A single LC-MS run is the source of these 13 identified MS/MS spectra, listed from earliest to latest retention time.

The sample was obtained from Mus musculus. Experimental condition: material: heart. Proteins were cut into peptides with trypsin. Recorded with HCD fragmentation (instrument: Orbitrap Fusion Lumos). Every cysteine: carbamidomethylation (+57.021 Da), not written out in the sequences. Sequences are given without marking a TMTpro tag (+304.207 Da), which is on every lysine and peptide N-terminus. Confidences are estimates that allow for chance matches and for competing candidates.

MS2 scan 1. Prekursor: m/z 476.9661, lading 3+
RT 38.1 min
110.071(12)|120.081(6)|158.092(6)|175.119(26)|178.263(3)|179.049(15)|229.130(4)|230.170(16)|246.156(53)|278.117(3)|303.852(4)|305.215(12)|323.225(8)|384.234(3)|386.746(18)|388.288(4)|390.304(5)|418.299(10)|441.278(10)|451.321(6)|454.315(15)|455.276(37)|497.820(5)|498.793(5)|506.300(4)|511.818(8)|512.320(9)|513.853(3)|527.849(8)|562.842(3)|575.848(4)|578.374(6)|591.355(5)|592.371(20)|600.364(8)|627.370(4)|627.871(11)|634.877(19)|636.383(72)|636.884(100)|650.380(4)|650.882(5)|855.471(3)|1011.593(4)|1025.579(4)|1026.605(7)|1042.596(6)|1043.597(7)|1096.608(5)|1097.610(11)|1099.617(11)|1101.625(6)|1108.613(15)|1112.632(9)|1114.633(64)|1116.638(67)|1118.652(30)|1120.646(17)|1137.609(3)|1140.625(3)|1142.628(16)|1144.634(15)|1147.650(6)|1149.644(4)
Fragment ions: y2 246.156; y1 175.119; b5^2 592.371; b3^2 454.315; intact tag 305.215; b1 418.299; b4^2 527.849; imm. F 120.081; y1-NH3 158.092; a1 390.304; y6 1011.593; y2-NH3 229.130; y6^2 506.300
Plausible peptides: {"IGKFEAR": "99%"}
Chemical formula: C53[13C]14H111N13[15N]4O16; Theoretical neutral mass: 1427.8746 Da; Backbone bonds with an ion: 5 of 6

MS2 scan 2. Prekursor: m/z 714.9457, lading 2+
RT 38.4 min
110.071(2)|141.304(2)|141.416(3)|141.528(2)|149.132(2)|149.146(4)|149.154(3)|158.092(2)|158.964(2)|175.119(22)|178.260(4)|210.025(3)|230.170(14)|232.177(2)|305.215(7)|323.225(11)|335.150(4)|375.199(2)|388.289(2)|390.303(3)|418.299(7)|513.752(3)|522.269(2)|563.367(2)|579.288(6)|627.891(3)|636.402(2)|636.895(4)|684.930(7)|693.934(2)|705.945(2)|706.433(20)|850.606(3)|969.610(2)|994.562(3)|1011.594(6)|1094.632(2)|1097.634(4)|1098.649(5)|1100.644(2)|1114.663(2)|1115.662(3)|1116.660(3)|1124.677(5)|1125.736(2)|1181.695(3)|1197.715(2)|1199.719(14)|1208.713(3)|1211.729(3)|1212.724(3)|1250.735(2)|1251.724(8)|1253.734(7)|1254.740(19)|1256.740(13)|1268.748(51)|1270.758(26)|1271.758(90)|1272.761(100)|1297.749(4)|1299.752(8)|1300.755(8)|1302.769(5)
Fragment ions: y1 175.119; precursor-NH3^2 706.433; intact tag 305.215; b1 418.299; y5 579.288; y6 1011.594; b6^2 627.891; y6-NH3 994.562; a1 390.303; b2 850.606; precursor-H2O^2 705.945; y3 375.199; b5^2 563.367; y4 522.269; b5 1125.736; y1-NH3 158.092
Plausible peptides: {"LKGFAER": "90%"}
Chemical formula: C53[13C]14H111N13[15N]4O16; Theoretical neutral mass: 1427.8746 Da; Backbone bonds with an ion: 6 of 6

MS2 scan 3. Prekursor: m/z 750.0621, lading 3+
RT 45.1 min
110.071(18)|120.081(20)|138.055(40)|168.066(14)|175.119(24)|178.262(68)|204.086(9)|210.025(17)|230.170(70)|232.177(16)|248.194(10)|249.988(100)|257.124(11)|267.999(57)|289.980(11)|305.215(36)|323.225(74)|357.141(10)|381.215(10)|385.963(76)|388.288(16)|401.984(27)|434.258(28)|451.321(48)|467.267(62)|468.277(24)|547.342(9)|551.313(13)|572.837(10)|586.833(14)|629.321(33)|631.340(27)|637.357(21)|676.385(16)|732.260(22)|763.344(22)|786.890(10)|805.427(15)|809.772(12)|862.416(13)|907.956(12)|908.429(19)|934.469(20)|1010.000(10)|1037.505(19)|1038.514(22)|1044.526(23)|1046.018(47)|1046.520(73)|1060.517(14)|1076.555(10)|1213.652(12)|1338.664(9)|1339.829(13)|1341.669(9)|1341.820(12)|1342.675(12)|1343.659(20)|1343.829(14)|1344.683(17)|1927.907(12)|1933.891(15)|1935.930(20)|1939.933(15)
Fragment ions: y1 451.321; intact tag 305.215; b1 434.258; imm. F 120.081; b5 934.469; b3 676.385; b4 805.427; y12^2 907.956; y7 1213.652; y10^2 786.890; b2 547.342
Plausible peptides: {"ELEEETNAFNCRK": "90%"}
Chemical formula: C83[13C]14H156N22[15N]4O32S; Theoretical neutral mass: 2247.1451 Da; Backbone bonds with an ion: 7 of 12

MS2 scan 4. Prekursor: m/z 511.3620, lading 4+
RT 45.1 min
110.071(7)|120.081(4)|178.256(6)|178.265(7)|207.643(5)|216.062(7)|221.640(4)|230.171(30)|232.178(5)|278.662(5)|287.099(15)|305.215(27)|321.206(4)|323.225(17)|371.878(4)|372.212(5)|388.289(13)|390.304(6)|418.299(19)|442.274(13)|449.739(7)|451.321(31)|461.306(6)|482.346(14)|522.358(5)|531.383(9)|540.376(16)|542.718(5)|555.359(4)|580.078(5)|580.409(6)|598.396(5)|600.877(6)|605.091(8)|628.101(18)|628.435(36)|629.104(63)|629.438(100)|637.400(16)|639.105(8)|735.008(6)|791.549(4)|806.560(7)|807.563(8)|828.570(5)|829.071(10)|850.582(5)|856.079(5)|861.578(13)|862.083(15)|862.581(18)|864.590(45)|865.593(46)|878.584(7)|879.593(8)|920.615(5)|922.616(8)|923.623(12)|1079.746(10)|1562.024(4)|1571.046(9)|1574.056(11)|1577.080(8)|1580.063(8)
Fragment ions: y1 451.321; intact tag 305.215; b1 418.299; y4^2 540.376; b3^2 482.346; y4 1079.746; b2 531.383; a1 390.304; b5^2 580.409; b4-NH3^2 522.358
Plausible peptides: {"ILKPVKK": "90%"}
Chemical formula: C72[13C]28H176N14[15N]8O20; Theoretical neutral mass: 2041.4133 Da; Backbone bonds with an ion: 5 of 6

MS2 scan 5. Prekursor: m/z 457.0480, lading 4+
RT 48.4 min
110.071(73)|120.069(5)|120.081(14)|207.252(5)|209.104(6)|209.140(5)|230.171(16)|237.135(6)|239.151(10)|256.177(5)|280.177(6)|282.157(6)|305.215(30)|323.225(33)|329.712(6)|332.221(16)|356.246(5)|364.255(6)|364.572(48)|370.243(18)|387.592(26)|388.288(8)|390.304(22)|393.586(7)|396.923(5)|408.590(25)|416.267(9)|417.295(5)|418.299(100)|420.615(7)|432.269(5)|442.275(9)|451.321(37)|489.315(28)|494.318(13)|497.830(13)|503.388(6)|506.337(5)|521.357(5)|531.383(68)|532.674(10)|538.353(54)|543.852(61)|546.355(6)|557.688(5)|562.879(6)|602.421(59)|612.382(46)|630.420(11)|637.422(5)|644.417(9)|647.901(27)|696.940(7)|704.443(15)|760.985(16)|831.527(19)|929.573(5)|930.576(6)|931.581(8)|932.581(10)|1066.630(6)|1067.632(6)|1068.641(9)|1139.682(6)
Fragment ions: b1 418.299; imm. H 110.071; b2 531.383; y7^2 543.852; b3 602.421; y2 538.353; b7^3 364.572; y8^2 612.382; y1 451.321; intact tag 305.215; b6-NH3^2 489.315; y9^2 647.901; y8^3 408.590; a1 390.304; y5 831.527; b4^2 370.243; b6^3 332.221; y10^2 704.443; b6^2 497.830; y6^2 494.318; y5^2 416.267; b9^2 644.417; int(AH) 209.104; b7^2 546.355; int(HV) 237.135; a2 503.388; b8^3 396.923; int(VR) 256.177; y3 637.422; y9^3 432.269; int(HV-CO) 209.140
Plausible peptides: {"LLAHVRPPVSK": "99%"}
Chemical formula: C72[13C]14H147N19[15N]4O19; Theoretical neutral mass: 1824.1595 Da; Backbone bonds with an ion: 10 of 10

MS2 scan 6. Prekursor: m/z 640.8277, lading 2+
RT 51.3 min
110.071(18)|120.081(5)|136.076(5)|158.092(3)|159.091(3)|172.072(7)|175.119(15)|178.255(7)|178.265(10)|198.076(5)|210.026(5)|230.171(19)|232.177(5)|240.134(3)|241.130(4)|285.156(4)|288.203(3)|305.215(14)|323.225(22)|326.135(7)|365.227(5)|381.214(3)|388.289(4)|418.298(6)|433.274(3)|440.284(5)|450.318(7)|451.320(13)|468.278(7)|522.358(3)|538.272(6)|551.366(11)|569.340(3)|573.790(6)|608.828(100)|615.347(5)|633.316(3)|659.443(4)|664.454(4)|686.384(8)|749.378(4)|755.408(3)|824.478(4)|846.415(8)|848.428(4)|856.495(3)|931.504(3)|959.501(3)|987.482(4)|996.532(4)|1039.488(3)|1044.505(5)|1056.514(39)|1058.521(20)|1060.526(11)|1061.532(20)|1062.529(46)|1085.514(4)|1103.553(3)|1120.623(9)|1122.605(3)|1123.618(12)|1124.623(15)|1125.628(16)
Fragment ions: precursor-CH4SO^2 608.828; y1 175.119; intact tag 305.215; b3 686.384; b4 846.415; b1 468.278; imm. Y 136.076; a1 440.284; imm. F 120.081; b2 615.347; y6-CH4SO 749.378; b5 959.501; a5 931.504; y1-NH3 158.092
Plausible peptides: {"YFACLM[Oxidation]R": "90%"}
Chemical formula: C51[13C]7H90N12[15N]2O14S2; Theoretical neutral mass: 1279.6378 Da; Backbone bonds with an ion: 6 of 6

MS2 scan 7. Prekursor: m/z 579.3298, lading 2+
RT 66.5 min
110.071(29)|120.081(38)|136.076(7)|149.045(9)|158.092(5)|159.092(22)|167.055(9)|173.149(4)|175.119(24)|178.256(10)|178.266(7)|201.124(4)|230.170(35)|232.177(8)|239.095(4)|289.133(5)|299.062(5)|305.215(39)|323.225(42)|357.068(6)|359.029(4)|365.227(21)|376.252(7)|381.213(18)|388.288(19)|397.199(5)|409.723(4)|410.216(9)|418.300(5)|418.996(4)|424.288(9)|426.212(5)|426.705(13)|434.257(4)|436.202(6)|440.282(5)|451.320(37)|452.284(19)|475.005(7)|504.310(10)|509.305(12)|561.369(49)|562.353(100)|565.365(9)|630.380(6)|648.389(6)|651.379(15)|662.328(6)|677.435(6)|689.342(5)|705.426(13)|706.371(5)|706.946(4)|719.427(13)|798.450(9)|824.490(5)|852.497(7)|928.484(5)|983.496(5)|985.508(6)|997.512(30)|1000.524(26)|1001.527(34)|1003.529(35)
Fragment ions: intact tag 305.215; imm. F 120.081; y1 175.119; b1 452.284; b4 705.426; b2 509.305; a1 424.288; b5 852.497; a4 677.435; y3-NH3 436.202; y6-NH3 689.342; y1-NH3 158.092; y6 706.371; y2-NH3 289.133
Plausible peptides: {"FGPVFMR": "99%"}
Chemical formula: C49[13C]7H85N11[15N]2O11S; Theoretical neutral mass: 1156.6388 Da; Backbone bonds with an ion: 5 of 6

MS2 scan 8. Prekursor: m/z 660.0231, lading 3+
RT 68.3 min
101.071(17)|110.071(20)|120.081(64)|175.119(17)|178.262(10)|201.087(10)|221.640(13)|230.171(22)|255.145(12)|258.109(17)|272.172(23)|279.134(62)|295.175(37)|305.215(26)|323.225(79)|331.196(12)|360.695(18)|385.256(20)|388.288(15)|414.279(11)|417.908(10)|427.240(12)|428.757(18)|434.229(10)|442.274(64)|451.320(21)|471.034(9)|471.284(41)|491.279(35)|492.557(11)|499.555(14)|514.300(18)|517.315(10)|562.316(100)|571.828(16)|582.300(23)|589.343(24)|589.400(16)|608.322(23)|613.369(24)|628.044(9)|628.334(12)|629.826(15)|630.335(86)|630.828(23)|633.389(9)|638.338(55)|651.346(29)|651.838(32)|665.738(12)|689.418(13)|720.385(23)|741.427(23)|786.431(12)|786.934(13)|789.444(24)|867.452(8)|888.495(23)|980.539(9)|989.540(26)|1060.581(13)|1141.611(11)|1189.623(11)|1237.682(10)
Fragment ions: b3 562.316; imm. F 120.081; b2 491.279; precursor^2 989.540; intact tag 305.215; y5 613.369; b5 789.444; y7 888.495; y2 272.172; y6 741.427; y3 385.256; y4 514.300; imm. Q 101.071; y1 175.119; y9 1060.581; y2-NH3 255.145; y10 1189.623
Plausible peptides: {"ADAVQEATFQVELPR": "99%"}
Chemical formula: C81[13C]7H141N21[15N]2O28; Theoretical neutral mass: 1977.0492 Da; Backbone bonds with an ion: 11 of 14

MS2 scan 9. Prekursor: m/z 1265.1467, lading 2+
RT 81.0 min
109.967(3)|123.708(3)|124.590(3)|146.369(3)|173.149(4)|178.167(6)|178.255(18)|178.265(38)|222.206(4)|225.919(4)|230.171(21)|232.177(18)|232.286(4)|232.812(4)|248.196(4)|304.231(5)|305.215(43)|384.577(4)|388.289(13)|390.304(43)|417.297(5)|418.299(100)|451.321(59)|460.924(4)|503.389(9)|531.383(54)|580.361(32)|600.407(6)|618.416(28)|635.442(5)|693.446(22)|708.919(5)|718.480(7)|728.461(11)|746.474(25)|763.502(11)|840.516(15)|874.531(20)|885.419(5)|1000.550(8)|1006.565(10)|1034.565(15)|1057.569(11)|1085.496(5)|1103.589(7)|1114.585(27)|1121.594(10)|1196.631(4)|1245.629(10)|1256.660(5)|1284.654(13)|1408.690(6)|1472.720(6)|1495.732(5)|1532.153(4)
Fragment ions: b1 418.299; y1 451.321; b2 531.383; intact tag 305.215; a1 390.304; y2 580.361; b3 618.416; y7 1114.585; b4 746.474; y3 693.446; b5 874.531; y4 840.516; b6 1034.565; b8 1284.654; b4-H2O 728.461; y6 1057.569; a6 1006.565; b7 1121.594; y8 1245.629; a2 503.389; y5 1000.550; a4 718.480; b7-H2O 1103.589; b10 1472.720; b3-H2O 600.407; y9 1408.690; y10 1495.732; a8 1256.660
Plausible peptides: {"LLSQQCSYMGGCFLEK": "99%"}
Chemical formula: C98[13C]14H179N23[15N]4O32S3; Theoretical neutral mass: 2528.2723 Da; Backbone bonds with an ion: 15 of 15

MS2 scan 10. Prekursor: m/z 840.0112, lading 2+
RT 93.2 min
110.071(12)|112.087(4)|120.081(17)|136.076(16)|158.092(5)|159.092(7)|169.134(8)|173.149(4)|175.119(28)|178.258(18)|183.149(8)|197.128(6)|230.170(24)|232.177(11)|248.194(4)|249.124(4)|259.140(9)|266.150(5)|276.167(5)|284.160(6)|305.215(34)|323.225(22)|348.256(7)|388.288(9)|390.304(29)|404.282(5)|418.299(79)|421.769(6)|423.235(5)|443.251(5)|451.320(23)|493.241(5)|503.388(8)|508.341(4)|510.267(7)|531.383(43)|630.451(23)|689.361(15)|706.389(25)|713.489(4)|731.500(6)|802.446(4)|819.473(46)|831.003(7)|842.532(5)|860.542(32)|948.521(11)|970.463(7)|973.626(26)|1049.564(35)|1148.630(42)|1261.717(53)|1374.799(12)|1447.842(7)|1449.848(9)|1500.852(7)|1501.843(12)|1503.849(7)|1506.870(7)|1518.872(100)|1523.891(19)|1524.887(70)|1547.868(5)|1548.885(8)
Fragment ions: b1 418.299; y11 1261.717; y7 819.473; b2 531.383; y10 1148.630; y9 1049.564; intact tag 305.215; b5 860.542; a1 390.304; y1 175.119; b6 973.626; y6 706.389; b3 630.451; imm. F 120.081; y6-NH3 689.361; y8 948.521; y2-NH3 259.140; a2 503.388; int(PV-CO) 169.134; y4 510.267; precursor-H2O^2 831.003; int(PVS) 284.160; b4 731.500; int(PV) 197.128; y4-NH3 493.241; b5-H2O 842.532; y1-NH3 158.092; int(IVTE) 443.251; y3 423.235; y2 276.167; int(PVS-H2O) 266.150; b4-H2O 713.489; y7-NH3 802.446; imm. R-NH3 112.087; int(FT) 249.124
Plausible peptides: {"LIVTELPVSFTR": "99%"}
Chemical formula: C72[13C]7H132N16[15N]2O21; Theoretical neutral mass: 1677.9990 Da; Backbone bonds with an ion: 10 of 11

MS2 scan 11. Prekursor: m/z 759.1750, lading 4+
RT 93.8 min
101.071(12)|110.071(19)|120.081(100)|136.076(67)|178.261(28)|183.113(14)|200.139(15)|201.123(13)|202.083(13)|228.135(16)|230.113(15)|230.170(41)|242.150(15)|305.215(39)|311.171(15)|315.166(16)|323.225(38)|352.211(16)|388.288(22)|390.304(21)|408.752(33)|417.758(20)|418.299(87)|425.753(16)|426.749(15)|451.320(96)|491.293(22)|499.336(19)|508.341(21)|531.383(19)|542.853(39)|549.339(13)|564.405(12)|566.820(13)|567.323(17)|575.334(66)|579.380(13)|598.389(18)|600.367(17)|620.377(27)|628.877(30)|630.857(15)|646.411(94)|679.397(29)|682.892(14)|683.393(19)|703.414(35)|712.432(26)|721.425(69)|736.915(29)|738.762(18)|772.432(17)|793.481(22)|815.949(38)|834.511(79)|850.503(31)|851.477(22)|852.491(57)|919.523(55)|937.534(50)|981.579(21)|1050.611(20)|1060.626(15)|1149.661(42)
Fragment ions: imm. F 120.081; y1 451.320; b3 646.411; b1 418.299; y5-CH4SO 852.491; b6-H2O 919.523; b6 937.534; y8-CH4SO 1149.661; intact tag 305.215; b5 850.503; y3 712.432; b4 793.481; a1 390.304; b7 1050.611; b2 531.383; y2 598.389; int(LSN) 315.166; imm. Q 101.071
Plausible peptides: {"LLDFGSLSNLQVTQPTVGM[Oxidation]NFK": "90%"}
Chemical formula: C124[13C]14H223N29[15N]4O40S; Theoretical neutral mass: 3032.6502 Da; Backbone bonds with an ion: 10 of 21
Probable second peptide in the scan: LMATLFSTYASADTGDSGKGK (4+), giving y2 508.341; b2 549.339; b3 620.377; b4 721.425; b5 834.511; b6 981.579

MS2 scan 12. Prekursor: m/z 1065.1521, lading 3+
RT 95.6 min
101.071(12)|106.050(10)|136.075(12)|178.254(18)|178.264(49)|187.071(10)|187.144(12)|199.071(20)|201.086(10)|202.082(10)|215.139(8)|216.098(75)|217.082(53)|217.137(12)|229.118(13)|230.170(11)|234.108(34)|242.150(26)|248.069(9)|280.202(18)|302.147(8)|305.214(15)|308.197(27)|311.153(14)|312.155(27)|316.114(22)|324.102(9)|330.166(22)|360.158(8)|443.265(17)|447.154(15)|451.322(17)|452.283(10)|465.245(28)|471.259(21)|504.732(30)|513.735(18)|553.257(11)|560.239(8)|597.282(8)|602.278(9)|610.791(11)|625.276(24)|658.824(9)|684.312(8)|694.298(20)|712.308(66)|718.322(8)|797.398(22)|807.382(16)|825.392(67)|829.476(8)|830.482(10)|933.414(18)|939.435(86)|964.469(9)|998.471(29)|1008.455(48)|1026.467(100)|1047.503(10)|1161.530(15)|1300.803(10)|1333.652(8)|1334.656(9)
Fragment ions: b6 1026.467; b5 939.435; y2-H2O 216.098; b4 825.392; b3 712.308; y2-NH3 217.082; b6-H2O 1008.455; y2 234.108; a6 998.471; b1 465.245; int(PPL) 308.197; int(QI) 242.150; b2 625.276; a4 797.398; int(DAE) 316.114; y3-NH3 330.166; int(PPLY) 471.259; b3-H2O 694.298; intact tag 305.214; int(DAEM) 447.154; int(ID) 229.118; imm. Y 136.075; imm. Q 101.071; int(TL-CO) 187.144; int(DA) 187.071; int(AE) 201.086; int(NS) 202.082; y1 106.050; b9 13C 1334.656; int(CS) 248.069; int(YC) 324.102; a3 684.312; b9 1333.652; int(TL) 215.139; int(MID) 360.158; int(PPLYCS) 718.322; a2 597.282
Plausible peptides: {"CCSINSPPLYCSSQIDAEMIDTLQS": "90%"}
Chemical formula: C126[13C]7H214N32[15N]2O48S4; Theoretical neutral mass: 3192.4408 Da; Backbone bonds with an ion: 9 of 24

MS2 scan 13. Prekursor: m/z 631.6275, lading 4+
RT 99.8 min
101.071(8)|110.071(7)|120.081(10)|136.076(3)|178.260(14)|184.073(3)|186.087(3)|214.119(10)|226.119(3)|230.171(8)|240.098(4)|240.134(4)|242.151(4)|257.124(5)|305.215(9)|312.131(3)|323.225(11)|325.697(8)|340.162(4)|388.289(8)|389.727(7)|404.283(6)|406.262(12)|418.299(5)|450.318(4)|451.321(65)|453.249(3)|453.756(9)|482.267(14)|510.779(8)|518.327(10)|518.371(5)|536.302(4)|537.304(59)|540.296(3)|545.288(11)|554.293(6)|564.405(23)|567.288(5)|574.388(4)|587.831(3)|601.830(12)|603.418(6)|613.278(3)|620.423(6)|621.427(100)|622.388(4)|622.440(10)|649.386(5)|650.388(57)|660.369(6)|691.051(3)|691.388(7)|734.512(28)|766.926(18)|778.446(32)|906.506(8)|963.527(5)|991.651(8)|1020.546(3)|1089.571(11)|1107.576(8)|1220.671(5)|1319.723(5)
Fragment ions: y3 621.427; y1 451.321; b2 537.304; b3 650.388; b4 778.446; y4 734.512; y2 564.405; b1 406.262; b8-H2O 1089.571; int(VN) 214.119; intact tag 305.215; y7 991.651; b8 1107.576; b5 906.506; imm. Q 101.071; y3-H2O 603.418; b10 1319.723; b9 1220.671; int(QQ) 257.124; b6 963.527; a3 622.388; int(IQ) 242.151; int(QG) 186.087; b7 1020.546
Plausible peptides: {"TMIQQGGSIVNVGSIIGLK": "99%"}
Chemical formula: C99[13C]14H197N25[15N]4O32S; Theoretical neutral mass: 2522.4751 Da; Backbone bonds with an ion: 15 of 18